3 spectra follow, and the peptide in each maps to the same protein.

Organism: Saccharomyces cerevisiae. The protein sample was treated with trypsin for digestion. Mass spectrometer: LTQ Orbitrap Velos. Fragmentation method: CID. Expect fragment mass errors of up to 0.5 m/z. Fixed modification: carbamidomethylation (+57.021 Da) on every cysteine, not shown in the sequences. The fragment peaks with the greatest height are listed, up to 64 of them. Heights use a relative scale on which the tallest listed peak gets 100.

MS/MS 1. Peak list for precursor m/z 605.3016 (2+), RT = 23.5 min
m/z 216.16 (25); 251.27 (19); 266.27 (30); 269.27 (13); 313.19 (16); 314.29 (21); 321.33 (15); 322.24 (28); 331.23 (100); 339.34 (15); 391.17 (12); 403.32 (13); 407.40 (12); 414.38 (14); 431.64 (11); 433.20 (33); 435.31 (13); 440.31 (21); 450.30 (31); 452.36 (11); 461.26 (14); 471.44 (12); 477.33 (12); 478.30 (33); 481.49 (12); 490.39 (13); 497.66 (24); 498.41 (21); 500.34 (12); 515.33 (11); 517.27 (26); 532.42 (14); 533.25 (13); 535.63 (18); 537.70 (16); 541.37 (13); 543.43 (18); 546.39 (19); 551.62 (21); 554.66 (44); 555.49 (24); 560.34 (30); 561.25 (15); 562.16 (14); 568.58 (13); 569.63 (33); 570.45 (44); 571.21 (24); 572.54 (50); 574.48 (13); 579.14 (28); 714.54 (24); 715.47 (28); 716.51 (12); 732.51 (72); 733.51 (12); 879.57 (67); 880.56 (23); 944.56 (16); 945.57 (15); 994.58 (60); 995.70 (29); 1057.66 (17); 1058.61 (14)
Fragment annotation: {"266.27": "y2", "403.32": "y3", "517.27": "y4", "732.51": "y6", "879.57": "y7", "440.31": "y7++", "994.58": "y8", "554.66": "y9++", "216.16": "b2", "331.23": "b3", "478.30": "b4", "944.56": "b8", "1057.66": "b9", "500.34": "y4-NH3", "715.47": "y6-NH3", "313.19": "b3-H2O", "461.26": "b4-NH3", "450.30": "a4", "716.51": "y6-NH3 iso1", "733.51": "y6 iso1", "880.56": "y7 iso1", "995.70": "y8 iso1", "1058.61": "b9 iso1"}
Likeliest peptide: TNDFQSNHLK[Label:13C(6)] [99%]

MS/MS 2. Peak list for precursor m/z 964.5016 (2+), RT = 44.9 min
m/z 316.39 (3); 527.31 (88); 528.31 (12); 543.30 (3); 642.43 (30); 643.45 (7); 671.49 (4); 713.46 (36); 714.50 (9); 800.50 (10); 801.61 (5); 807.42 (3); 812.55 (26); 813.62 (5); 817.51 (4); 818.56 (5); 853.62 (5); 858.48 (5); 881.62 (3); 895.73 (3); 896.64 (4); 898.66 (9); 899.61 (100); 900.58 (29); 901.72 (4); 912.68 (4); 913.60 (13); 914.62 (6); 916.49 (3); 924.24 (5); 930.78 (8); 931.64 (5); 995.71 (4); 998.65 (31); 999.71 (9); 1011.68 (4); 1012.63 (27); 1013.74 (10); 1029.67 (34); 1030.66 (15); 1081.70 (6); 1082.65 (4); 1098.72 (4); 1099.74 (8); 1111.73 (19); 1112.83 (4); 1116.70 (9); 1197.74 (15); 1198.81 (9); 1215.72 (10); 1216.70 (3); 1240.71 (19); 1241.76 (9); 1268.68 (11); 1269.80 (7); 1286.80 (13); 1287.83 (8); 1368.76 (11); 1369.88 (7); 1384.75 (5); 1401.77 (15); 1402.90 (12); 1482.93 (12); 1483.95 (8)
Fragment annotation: {"527.31": "y4", "642.43": "y5", "713.46": "y6", "812.55": "y7", "899.61": "y8", "998.65": "y9", "1111.73": "y10", "1240.71": "y11", "1368.76": "y12", "1482.93": "y13", "817.51": "b7", "1029.67": "b9", "1116.70": "b10", "1215.72": "b11", "1286.80": "b12", "1401.77": "b13", "881.62": "y8-H2O", "853.62": "y15-H2O++", "543.30": "b5-NH3", "671.49": "b6-NH3", "800.50": "b7-NH3", "912.68": "b8-H2O", "913.60": "b8-NH3", "1011.68": "b9-H2O", "1012.63": "b9-NH3", "1098.72": "b10-H2O", "1099.74": "b10-NH3", "1197.74": "b11-H2O", "1268.68": "b12-H2O", "1384.75": "b13-NH3", "528.31": "y4 iso1", "643.45": "y5 iso1", "714.50": "y6 iso1", "801.61": "b7-NH3 iso1", "813.62": "y7 iso1", "900.58": "y8 iso1", "914.62": "b8-NH3 iso1", "999.71": "y9 iso1", "1013.74": "b9-NH3 iso1", "1030.66": "b9 iso1", "1112.83": "y10 iso1", "1198.81": "b11-H2O iso1", "1216.70": "b11 iso1", "1241.76": "y11 iso1", "1287.83": "b12 iso1", "1369.88": "y12 iso1", "1402.90": "b13 iso1", "1483.95": "y13 iso1"}
Likeliest peptide: GFQINQELVSVADPNYK[Label:13C(6)] [99%]

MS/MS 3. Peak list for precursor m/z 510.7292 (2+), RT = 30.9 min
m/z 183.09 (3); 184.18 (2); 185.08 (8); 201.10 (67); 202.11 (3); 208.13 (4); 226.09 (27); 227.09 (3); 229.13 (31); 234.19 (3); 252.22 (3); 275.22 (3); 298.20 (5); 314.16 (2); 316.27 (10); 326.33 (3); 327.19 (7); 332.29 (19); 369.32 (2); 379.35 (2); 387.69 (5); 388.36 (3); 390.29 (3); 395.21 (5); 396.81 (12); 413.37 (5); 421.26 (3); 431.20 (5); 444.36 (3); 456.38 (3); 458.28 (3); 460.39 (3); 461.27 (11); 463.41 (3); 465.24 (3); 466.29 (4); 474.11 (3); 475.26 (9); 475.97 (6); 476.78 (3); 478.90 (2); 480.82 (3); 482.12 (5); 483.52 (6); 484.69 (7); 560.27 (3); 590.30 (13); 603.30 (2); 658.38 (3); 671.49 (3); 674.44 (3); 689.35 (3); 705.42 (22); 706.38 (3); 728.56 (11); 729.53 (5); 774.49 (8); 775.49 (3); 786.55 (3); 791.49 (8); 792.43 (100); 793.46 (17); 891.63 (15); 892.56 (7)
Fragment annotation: {"185.08": "y1", "332.29": "y2", "461.27": "y3", "590.30": "y4", "705.42": "y5", "792.43": "y6", "396.81": "y6++", "229.13": "b2", "316.27": "b3", "431.20": "b4", "560.27": "b5", "689.35": "b6", "298.20": "b3-H2O", "201.10": "a2", "706.38": "y5 iso1", "793.46": "y6 iso1"}
Likeliest peptide: DLSDEEFR[Label:13C(6)15N(4)] [99%]

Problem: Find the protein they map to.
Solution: Ornithine carbamoyltransferase (ARG3, P05150).

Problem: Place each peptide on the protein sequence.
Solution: DLSDEEFR (19-26), TNDFQSNHLK (44-53), GFQINQELVSVADPNYK (269-285).

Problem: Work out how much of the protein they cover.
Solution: Residue count: 35 covered of 338 total (10%).